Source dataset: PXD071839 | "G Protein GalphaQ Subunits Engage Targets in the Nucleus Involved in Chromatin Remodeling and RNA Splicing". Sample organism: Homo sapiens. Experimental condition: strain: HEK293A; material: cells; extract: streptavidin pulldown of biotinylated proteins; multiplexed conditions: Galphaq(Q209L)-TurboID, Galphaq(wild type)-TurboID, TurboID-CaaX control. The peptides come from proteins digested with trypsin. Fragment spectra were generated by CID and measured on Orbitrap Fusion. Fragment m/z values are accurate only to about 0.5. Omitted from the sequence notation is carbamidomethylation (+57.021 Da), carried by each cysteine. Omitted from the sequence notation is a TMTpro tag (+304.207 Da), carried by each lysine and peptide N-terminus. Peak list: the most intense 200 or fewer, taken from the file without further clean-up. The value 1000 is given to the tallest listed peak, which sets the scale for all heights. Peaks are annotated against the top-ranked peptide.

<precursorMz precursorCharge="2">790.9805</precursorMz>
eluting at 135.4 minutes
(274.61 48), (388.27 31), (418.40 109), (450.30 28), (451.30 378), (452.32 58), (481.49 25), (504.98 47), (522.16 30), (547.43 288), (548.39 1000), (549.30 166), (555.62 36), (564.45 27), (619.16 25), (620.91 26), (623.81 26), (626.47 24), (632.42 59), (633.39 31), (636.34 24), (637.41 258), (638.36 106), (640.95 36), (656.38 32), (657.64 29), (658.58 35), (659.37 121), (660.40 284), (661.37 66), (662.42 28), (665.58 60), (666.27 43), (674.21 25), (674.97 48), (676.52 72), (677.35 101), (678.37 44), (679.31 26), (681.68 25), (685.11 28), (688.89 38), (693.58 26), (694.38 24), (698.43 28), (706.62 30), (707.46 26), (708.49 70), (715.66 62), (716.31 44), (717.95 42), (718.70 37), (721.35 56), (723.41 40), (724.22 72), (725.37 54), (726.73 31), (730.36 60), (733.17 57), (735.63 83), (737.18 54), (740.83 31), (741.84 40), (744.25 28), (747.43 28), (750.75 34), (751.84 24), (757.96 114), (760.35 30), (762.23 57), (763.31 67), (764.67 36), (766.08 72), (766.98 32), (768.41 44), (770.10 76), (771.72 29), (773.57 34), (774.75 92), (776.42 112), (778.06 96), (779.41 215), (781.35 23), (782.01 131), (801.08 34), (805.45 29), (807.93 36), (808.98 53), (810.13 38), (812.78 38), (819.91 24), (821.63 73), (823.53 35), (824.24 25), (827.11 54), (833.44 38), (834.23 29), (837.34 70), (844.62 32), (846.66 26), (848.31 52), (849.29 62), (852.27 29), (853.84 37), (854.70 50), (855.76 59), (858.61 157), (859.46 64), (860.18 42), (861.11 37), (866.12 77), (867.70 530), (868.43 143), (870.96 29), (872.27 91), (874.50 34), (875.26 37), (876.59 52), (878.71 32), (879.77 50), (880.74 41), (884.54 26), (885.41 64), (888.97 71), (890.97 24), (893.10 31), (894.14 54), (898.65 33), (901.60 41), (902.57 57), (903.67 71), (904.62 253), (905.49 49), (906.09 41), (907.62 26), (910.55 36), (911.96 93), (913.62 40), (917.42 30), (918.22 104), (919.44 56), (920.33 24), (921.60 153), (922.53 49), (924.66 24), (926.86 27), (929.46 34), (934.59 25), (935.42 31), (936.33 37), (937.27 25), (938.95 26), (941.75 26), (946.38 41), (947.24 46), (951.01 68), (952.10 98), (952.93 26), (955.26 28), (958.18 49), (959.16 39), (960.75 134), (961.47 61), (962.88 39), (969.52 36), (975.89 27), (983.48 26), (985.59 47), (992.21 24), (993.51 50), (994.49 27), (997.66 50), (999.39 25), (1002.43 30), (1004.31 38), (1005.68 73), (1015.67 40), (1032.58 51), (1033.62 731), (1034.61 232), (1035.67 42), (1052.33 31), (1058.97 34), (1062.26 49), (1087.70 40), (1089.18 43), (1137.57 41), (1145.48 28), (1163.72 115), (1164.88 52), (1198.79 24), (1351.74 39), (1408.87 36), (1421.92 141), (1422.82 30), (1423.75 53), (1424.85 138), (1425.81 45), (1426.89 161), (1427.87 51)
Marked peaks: 451.30 y1 +K, 548.39 y2 +P, 677.35 y3 +E, 921.60 y5 +ML, 1163.72 y7 +EI, 418.40 b1 +L, 547.43 b2 +E, 904.62 b5 +IML, 1033.62 b6 +E, 659.37 y3-H2O, 1015.67 b6-H2O, 660.40 b3 or y3-NH3, 782.01 p-H2O^2, 452.32 y1 iso1, 549.30 y2 iso1, 678.37 y3 iso1, 905.49 b5 iso1, 922.53 y5 iso1, 1164.88 y7 iso1
Best match: LEIMLEPK
Chance of being right: 95%
Other possibilities: none close
Chemical formula: C60[13C]14H127N11[15N]4O19S | Bond coverage: 6 of 7 | Observed mass: 1579.946 Da